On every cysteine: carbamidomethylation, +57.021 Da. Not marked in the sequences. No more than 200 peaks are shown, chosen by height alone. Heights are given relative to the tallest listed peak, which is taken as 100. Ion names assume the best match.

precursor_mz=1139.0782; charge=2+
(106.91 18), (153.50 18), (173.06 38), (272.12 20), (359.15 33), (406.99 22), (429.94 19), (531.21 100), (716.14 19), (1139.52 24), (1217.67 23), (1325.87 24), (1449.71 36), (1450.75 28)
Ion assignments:
- b1+, 173.06
- b2+, 272.12
- b3+, 359.15
- b5+, 531.21
Putative peptide: [Carbamyl]-EVSDGIIAPGYEEEALTILSK (confidence 0.40)

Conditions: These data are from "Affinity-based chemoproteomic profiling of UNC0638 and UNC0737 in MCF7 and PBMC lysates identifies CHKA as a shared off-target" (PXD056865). Sample organism: Homo sapiens. Digest: trypsin. Data acquired on Q Exactive. These are deconvoluted peaks, so an ion of higher charge, the precursor included, can appear at its 1+ m/z.